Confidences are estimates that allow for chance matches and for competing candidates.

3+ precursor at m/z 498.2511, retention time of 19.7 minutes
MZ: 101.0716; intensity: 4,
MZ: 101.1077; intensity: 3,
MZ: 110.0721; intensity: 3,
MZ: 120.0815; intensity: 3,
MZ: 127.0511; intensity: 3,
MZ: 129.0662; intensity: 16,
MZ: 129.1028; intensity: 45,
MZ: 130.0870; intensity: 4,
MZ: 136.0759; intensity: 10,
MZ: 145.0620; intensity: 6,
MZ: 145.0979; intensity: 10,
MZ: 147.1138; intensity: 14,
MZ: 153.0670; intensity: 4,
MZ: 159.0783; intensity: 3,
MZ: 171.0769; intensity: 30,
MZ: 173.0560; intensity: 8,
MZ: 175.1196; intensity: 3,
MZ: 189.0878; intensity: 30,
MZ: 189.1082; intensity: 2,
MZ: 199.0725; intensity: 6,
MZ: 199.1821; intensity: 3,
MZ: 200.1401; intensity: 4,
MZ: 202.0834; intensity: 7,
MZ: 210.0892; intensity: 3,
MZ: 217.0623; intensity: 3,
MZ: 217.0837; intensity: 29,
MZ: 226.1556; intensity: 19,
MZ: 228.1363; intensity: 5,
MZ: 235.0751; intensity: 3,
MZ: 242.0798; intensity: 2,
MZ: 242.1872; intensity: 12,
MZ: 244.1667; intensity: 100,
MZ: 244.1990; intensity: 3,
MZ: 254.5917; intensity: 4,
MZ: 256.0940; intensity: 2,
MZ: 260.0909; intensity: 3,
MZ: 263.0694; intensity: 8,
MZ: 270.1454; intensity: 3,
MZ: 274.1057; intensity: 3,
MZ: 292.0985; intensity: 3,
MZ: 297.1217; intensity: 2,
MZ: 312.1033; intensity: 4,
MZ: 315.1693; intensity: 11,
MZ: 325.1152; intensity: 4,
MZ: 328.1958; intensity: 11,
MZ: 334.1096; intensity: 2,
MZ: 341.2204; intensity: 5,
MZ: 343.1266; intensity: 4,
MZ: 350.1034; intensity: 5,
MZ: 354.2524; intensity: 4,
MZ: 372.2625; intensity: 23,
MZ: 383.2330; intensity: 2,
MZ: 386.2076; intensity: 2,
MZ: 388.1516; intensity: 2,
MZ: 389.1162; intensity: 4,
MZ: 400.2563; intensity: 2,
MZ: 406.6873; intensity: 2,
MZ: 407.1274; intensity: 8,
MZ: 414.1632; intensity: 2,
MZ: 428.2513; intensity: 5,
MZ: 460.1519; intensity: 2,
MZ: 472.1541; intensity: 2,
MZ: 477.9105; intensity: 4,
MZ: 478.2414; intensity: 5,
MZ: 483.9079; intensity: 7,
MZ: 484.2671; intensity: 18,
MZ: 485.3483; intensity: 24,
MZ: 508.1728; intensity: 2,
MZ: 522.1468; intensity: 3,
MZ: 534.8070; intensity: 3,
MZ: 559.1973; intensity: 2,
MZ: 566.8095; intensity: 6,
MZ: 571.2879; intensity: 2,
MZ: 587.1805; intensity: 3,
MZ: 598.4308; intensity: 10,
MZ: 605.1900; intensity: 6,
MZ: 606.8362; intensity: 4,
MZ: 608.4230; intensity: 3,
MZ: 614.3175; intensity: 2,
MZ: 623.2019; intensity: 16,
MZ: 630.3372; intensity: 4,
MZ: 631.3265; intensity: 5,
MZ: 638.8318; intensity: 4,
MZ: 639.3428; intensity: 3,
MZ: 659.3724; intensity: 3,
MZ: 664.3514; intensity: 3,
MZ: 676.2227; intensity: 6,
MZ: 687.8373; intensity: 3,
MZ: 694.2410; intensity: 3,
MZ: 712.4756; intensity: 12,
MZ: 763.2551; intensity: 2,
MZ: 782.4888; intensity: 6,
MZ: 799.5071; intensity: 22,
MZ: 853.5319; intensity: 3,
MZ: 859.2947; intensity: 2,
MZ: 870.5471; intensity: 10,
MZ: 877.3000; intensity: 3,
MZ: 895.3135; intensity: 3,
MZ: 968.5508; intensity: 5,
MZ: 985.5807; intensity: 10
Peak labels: 101.1077 imm(K); 127.0511 internal GS-H2O; 129.1028 y1-H2O+; 130.0870 y1-NH3+; 145.0620 internal GS; 147.1138 y1+; 159.0783 internal AS; 173.0560 internal DG; 189.0878 a2+; 199.0725 b2-H2O+; 200.1401 internal NI-CO; 202.0834 internal SN; 217.0837 b2+; 226.1556 y2-H2O+; 228.1363 internal NI; 235.0751 internal SM[Oxidation]; 242.0798 internal DGS-H2O; 242.1872 internal LK; 244.1667 y2+; 256.0940 b3-H2O+; 260.0909 internal DGS; 263.0694 internal M[Oxidation]D; 274.1057 b3+; 292.0985 internal GSM[Oxidation]; 315.1693 internal SNI; 334.1096 internal M[Oxidation]DA; 341.2204 internal NIL; 343.1266 b4-H2O+; 350.1034 internal SM[Oxidation]D; 354.2524 y3-H2O+; 372.2625 y3+; 386.2076 internal ASNI; 388.1516 internal DASN; 400.2563 y7++; 407.1274 internal DGSM[Oxidation]; 428.2513 internal SNIL; 485.3483 y4+; 508.1728 b5+; 534.8070 y10-CH4SO++; 566.8095 y10++; 598.4308 y5+; 605.1900 b6-H2O+; 606.8362 y12-CH4SO++; 623.2019 b6+; 638.8318 y12++; 676.2227 b7-H2O+; 687.8373 y13-NH3++; 694.2410 b7+; 712.4756 y6+; 763.2551 b8-H2O+; 782.4888 y7-NH3+; 799.5071 y7+; 870.5471 y8+; 877.3000 b9-H2O+; 895.3135 b9+; 968.5508 y9-NH3+; 985.5807 y9+
Candidates:
#1 TDGSM[Oxidation]DASNILKPK - near certain, 99%
Chemical formula: C61H105N17O24S; Mass error: +5.1 ppm; Share of listed intensity explained: 73%; Bond coverage: 12 of 13; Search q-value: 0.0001; Protein match: Heat shock protein 78, mitochondrial (HSP78, P33416); Protein positions: 226-239

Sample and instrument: The biological material was derived from Saccharomyces cerevisiae. Sample details: material: mitochondria; genotype: fmp40 deletion; method: Orbitrap Exploris 480, DDA positive mode. The peptides result from digestion with trypsin. The method of fragmentation was HCD.